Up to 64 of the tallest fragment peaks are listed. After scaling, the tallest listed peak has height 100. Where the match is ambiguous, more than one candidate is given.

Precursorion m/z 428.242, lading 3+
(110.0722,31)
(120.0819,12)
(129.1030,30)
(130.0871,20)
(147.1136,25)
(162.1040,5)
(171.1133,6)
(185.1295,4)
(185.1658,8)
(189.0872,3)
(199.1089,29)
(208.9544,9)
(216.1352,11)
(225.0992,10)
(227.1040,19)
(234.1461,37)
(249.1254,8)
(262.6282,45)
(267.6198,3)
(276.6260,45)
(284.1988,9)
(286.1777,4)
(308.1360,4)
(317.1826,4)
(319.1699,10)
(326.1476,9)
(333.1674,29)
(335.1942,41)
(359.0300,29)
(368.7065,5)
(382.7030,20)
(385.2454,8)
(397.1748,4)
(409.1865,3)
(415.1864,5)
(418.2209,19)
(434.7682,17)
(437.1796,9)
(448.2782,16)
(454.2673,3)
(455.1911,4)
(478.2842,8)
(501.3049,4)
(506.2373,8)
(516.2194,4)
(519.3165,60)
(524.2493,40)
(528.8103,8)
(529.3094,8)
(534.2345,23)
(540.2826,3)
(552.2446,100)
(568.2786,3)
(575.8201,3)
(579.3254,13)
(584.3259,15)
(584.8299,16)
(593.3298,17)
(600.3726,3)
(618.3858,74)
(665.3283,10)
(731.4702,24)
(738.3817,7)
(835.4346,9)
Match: PETSHIVALTSK, probability 0.99
PTMs: none
Elemental formula: C56H95N15O19
Monoisotopic mass: 1281.6929 Da
Explained intensity: 83%
Bond coverage: 11 of 11
Source protein: Protein EVI2A (EVI2A, P22794)
Location: 78-89
Taxon: Homo sapiens
Residues the ladder does not order: none
Assigned peaks: 147.1136 [y1] | 234.1461 [y2] | 335.1942 [y3] | 448.2782 [y4] | 519.3165 [y5] | 618.3858 [y6] | 731.4702 [y7] | 434.7682 [y8²⁺] | 478.2842 [y9²⁺] | 528.8103 [y10²⁺] | 593.3298 [y11²⁺] | 227.1040 [b2] | 415.1864 [b4] | 552.2446 [b5] | 276.6260 [b5²⁺] | 665.3283 [b6] | 333.1674 [b6²⁺] | 382.7030 [b7²⁺] | 835.4346 [b8] | 418.2209 [b8²⁺] | 129.1030 [y1-H2O] | 130.0871 [y1-NH3] | 216.1352 [y2-H2O] | 317.1826 [y3-H2O] | 501.3049 [y5-H2O] | 600.3726 [y6-H2O] | 584.3259 [y11-H2O²⁺] | 397.1748 [b4-H2O] | 534.2345 [b5-H2O] | 267.6198 [b5-H2O²⁺] | 199.1089 [a2] | 524.2493 [a5] | 171.1133 [internal VA] | 185.1295 [internal AL] | 189.0872 [internal TS] | 225.0992 [internal SH] | 284.1988 [internal IVA] | 286.1777 [internal ALT] | 308.1360 [internal TSH-H2O] | 326.1476 [internal TSH] | 385.2454 [internal VALT] | 455.1911 [internal ETSH] | 110.0722 [imm(H)] | 529.3094 [y10²⁺ M+1] | 584.8299 [y11-H2O²⁺ M+1]

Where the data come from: This one is from Homo sapiens. The fragmentation method was HCD.